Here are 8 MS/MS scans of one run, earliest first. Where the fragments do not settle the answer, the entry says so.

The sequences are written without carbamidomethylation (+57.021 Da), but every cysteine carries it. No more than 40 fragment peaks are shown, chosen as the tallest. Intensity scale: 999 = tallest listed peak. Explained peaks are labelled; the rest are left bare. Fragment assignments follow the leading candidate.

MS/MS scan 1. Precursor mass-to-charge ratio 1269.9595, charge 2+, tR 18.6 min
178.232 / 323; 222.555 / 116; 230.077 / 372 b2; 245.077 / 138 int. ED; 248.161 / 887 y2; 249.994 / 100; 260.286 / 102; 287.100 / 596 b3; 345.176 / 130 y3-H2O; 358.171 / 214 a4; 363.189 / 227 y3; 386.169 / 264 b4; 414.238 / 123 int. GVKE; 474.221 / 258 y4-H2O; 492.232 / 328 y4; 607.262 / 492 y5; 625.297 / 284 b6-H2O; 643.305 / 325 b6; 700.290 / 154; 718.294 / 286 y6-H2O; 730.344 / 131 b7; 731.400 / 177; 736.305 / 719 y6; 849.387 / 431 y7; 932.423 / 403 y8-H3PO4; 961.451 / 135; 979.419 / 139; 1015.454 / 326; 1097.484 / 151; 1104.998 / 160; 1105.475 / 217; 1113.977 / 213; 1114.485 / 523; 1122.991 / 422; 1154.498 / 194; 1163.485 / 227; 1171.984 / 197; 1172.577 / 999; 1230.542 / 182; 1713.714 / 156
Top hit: NDGVKESS[Phospho]EST[Phospho]NTT[Phospho]IEDEDTK - speculative, 20%; alternatively NDGVKESS[Phospho]ES[Phospho]TNTT[Phospho]IEDEDTK - speculative, 15%; alternatively NDGVKESSES[Phospho]T[Phospho]NTT[Phospho]IEDEDTK - speculative, 15%; alternatively NDGVKESS[Phospho]ES[Phospho]T[Phospho]NTTIEDEDTK - speculative, 10%
The fragments leave the site open.
Measured neutral mass: 2537.904 Da

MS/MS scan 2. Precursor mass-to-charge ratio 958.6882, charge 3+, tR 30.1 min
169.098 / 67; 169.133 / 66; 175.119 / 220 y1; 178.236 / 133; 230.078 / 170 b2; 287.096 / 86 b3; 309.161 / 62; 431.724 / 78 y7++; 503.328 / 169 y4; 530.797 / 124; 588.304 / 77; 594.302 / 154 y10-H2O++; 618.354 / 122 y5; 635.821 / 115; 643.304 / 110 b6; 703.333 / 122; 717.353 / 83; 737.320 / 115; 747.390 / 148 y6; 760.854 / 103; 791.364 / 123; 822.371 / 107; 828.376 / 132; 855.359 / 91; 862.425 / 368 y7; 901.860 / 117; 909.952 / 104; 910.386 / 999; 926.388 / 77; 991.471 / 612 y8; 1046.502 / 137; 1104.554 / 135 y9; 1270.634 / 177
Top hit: NDGVKES[Phospho]S[Phospho]ES[Phospho]T[Phospho]NTTIEDEDTKVR - speculative, 15%; alternatively NDGVKES[Phospho]S[Phospho]ES[Phospho]TNTT[Phospho]IEDEDTKVR - speculative, 10%; alternatively NDGVKES[Phospho]S[Phospho]ES[Phospho]TNT[Phospho]TIEDEDTKVR - speculative, 10%; alternatively NDGVKESS[Phospho]ES[Phospho]T[Phospho]NTT[Phospho]IEDEDTKVR - speculative, 5%
The fragments leave the site open.
Measured neutral mass: 2873.043 Da

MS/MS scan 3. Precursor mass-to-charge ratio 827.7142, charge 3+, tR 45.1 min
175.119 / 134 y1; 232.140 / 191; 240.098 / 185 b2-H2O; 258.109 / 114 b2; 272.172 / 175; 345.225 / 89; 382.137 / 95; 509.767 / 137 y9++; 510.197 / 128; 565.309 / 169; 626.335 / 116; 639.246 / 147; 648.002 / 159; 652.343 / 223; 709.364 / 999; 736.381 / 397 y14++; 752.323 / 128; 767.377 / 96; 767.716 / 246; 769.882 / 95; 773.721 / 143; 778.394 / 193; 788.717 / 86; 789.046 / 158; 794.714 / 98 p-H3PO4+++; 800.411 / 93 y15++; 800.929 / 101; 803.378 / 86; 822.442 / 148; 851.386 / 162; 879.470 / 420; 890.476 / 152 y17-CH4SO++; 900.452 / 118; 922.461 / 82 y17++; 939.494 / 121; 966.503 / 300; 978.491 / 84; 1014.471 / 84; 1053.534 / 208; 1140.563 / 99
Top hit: EQDS[Phospho]PPM[Oxidation]KPGALDAIREETGSR with an M+1 precursor - good, 90%
Explained intensity: 20% | Measured neutral mass: 2480.121 Da (M+1 peak)

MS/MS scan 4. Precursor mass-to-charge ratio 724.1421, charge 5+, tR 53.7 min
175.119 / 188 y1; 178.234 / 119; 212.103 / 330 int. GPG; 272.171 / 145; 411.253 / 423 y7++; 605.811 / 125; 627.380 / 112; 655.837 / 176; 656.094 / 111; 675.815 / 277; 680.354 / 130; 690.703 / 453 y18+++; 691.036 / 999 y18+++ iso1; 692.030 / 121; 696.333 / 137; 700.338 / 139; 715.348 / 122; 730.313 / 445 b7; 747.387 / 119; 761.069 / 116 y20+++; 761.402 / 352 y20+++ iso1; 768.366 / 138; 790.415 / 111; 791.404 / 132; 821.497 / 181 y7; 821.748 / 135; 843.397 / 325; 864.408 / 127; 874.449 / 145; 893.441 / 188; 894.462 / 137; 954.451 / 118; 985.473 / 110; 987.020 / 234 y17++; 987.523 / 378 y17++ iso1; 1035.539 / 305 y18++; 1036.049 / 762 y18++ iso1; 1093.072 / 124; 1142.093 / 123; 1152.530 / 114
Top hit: QNSDPTSEGPGPS[Phospho]PNPPSWVRPDNEAPPKVPQR with an M+2 precursor - speculative, 25%; alternatively QNSDPTS[Phospho]EGPGPSPNPPSWVRPDNEAPPKVPQR with an M+2 precursor - speculative, 10%; alternatively QNS[Phospho]DPTSEGPGPSPNPPSWVRPDNEAPPKVPQR with an M+2 precursor - speculative, 10%; alternatively QNSDPT[Phospho]SEGPGPSPNPPSWVRPDNEAPPKVPQR with an M+2 precursor - speculative, 5%
The fragments leave the site open.
Measured neutral mass: 3615.674 Da (M+2 peak)

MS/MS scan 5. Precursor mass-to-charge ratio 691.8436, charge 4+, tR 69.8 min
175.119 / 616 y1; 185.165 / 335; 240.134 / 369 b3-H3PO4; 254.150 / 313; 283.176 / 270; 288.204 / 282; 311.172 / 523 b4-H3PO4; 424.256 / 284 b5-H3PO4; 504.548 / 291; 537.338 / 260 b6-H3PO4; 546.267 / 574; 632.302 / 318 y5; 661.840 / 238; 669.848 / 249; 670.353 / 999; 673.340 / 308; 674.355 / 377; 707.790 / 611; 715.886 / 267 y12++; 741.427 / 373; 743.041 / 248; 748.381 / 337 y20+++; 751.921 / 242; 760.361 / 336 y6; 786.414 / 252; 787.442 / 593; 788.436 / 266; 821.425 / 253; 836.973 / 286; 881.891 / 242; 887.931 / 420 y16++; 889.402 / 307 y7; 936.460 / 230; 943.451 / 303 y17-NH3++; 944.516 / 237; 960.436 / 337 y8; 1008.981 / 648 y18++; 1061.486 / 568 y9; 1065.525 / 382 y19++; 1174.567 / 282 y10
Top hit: GIS[Phospho]ALLLNQGN[Deamidated]GDKKITAEQEEAQR - good, 90%
Explained intensity: 45% | Measured neutral mass: 2763.345 Da

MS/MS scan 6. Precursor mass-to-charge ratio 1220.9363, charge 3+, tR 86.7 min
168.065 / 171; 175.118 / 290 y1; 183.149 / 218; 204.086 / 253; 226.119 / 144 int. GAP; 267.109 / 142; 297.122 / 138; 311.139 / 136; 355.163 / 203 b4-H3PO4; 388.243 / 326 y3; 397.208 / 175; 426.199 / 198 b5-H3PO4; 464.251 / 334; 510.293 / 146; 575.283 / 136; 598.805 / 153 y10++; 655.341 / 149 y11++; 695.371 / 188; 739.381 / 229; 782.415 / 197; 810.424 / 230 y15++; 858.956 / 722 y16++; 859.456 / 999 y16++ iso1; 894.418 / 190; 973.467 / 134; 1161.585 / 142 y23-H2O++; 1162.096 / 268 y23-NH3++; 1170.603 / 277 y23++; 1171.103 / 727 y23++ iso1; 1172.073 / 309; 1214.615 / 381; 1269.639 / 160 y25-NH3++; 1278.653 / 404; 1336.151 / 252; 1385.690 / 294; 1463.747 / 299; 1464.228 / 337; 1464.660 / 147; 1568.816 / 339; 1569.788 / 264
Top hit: S[Phospho]LDGAPIGVVDQSPPGEGSVPGPGVISYTTIQDGRR with an M+2 precursor - tentative, 60%; alternatively SLDGAPIGVVDQS[Phospho]PPGEGSVPGPGVISYTTIQDGRR with an M+2 precursor - speculative, 25%
The fragments leave the site open.
Measured neutral mass: 3659.787 Da (M+2 peak)

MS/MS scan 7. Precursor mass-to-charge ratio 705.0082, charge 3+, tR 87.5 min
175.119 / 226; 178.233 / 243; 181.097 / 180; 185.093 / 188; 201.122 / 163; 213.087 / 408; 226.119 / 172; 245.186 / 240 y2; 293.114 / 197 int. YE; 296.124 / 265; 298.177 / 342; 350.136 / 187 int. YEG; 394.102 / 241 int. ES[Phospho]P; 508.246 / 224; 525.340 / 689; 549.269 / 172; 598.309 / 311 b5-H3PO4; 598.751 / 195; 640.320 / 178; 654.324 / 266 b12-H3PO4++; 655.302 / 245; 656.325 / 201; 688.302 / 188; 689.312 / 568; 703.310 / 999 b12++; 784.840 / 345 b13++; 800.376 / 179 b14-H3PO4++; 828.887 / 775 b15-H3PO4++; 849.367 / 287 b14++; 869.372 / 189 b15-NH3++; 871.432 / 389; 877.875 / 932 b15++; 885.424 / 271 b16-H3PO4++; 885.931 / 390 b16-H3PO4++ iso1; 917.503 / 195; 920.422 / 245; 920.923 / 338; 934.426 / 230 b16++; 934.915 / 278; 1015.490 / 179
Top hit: SRRES[Phospho]PESEGPIYEGLIL with an M+1 precursor - fair, 65%; alternatively SRRESPES[Phospho]EGPIYEGLIL with an M+1 precursor - speculative, 15%; alternatively S[Phospho]RRESPESEGPIYEGLIL with an M+1 precursor - speculative, 5%
The fragments leave the site open.
Measured neutral mass: 2112.003 Da (M+1 peak)

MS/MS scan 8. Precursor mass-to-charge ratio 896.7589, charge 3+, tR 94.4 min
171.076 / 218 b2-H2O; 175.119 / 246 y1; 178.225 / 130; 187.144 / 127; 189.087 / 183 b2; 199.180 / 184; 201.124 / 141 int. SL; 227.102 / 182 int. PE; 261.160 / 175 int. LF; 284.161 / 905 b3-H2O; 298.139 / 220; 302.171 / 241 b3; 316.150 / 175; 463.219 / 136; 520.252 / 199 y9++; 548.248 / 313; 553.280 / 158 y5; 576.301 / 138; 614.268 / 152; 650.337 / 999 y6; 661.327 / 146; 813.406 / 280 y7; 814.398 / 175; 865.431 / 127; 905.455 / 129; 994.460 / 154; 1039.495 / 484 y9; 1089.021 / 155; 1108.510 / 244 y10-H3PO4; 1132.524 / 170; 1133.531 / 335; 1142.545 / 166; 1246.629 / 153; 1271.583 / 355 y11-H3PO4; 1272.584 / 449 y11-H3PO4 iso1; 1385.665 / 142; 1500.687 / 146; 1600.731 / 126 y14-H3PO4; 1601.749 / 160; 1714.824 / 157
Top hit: STLINSLFLTDLYS[Phospho]PEYPGPSHR with an M+1 precursor - good, 90%
Explained intensity: 59% | Measured neutral mass: 2687.255 Da (M+1 peak)

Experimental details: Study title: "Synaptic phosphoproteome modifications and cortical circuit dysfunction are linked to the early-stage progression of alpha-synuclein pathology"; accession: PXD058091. Species: Mus musculus. The sample: strain: C57; material: sensorimotor cortex homogenate; treatment: monomeric alpha-synuclein (control); time: 3 months post-injection; extract: phosphopeptide enrichment (PolyMAC). Protease for the digest: trypsin. Measured on Orbitrap Fusion Lumos (HCD).